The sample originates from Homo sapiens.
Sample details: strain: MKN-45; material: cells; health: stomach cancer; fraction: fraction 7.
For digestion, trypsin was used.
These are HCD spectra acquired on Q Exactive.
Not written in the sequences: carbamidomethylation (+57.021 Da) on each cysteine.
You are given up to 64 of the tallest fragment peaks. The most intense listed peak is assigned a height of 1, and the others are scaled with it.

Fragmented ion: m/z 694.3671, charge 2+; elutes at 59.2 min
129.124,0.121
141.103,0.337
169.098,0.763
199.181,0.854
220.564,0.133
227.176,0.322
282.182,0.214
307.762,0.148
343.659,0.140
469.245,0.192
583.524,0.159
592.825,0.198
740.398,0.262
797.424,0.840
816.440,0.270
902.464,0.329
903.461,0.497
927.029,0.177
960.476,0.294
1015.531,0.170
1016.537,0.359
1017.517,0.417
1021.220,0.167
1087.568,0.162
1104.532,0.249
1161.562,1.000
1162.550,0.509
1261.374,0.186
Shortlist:
#1 LLGSGYGGLTGGSSR[Label:13C(6)] - 0.99
Share of listed intensity explained: 49%
From protein: CLIP-associating protein 1 (CLASP1, Q7Z460)
Protein's organism: Homo sapiens
Residues whose order the peaks leave open: G8-T10, G11-R15
Identified fragments: {"a2": 199.181, "b2": 227.176, "y5": 469.245, "y8": 740.398, "y9": 797.424, "y10": 960.476, "b12-H2O": 1015.531, "y11": 1017.517, "y12": 1104.532, "y13": 1161.562}